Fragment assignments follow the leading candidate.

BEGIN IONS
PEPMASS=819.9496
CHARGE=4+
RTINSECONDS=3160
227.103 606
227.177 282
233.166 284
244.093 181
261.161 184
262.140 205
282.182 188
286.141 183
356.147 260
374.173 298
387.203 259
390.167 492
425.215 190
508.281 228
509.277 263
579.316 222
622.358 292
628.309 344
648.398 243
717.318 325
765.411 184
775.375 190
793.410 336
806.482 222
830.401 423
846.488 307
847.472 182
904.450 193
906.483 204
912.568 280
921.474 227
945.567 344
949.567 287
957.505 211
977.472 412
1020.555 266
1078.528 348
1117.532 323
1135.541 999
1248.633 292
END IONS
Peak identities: 262.14 y2 +DK | 508.28 y4 +FV | 579.32 y5 +A | 793.41 y7 +DV | 921.47 y8 +Q | 1020.56 y9 +V | 906.48 b8 | 904.45 y8-NH3 | 830.40 y15-NH3(2+) | 628.31 b6-H2O | 775.38 b7-H2O | 286.14 DVA internal | 356.15 PEE internal
Candidates, best first:
* EFGVNVFIVSVAKPIPEELGMVQDVAFVDK | 60%
Precursor neutral mass: 3275.769 Da

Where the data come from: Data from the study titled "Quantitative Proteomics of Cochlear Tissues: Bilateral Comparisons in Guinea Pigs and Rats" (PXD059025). Species in the dataset: Rattus norvegicus and Cavia porcellus. Recorded for this sample: run type: fraction series; material: cochlea (whole tissue); health: healthy; extract: SDS-PAGE in-gel trypsin digest; fraction: gel slice 4. Proteins were subjected to digestion with trypsin. The mass spectrometer used was Q Exactive, with HCD as the fragmentation method.